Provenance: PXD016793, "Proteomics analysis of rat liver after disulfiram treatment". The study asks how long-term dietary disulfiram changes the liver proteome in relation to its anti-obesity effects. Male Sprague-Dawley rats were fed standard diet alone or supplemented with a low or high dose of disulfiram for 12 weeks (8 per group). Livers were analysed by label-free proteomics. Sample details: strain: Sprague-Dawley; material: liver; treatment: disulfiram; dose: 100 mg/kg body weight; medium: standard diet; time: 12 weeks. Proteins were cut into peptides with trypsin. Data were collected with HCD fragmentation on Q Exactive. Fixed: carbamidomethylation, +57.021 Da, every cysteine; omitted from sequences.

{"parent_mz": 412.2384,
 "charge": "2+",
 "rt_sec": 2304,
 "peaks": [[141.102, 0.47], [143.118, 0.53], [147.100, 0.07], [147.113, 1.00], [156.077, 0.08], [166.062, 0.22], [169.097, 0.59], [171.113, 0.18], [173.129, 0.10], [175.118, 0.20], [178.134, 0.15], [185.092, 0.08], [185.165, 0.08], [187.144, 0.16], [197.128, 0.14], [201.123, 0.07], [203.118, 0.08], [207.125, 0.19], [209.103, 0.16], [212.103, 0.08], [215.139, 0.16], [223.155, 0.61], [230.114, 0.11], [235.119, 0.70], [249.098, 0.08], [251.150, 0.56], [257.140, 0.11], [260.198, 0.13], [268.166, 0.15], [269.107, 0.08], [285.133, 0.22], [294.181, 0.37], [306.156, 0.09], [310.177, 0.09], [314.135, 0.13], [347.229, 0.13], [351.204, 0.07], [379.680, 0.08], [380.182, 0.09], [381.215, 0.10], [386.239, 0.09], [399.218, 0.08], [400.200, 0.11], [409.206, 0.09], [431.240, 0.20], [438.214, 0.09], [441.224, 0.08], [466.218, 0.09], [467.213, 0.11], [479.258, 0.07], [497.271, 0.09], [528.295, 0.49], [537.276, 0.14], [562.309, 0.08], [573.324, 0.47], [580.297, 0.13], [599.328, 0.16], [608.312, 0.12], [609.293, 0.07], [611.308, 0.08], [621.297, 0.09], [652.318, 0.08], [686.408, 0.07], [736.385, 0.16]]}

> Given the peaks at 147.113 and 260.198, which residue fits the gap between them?
The separation is 113.085, consistent with leucine or isoleucine (L/I) at residue mass 113.084.

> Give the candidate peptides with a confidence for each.
HLPESLK, highly likely, 95%

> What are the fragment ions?
147.113: y1; 223.155: a2; 251.150: b2; 260.198: y2; 314.135: internal PES; 347.229: y3; 573.324: y5; 686.408: y6

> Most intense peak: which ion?
The ion at m/z 147.113 is y1, corresponding to the last residue (K), charge 1+.

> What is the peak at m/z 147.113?
m/z 147.113: y1, the last residue (K), charge 1+.

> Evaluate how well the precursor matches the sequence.
The m/z should be 412.2373 in theory, so the error is +2.8 ppm.

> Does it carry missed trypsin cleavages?
None were missed.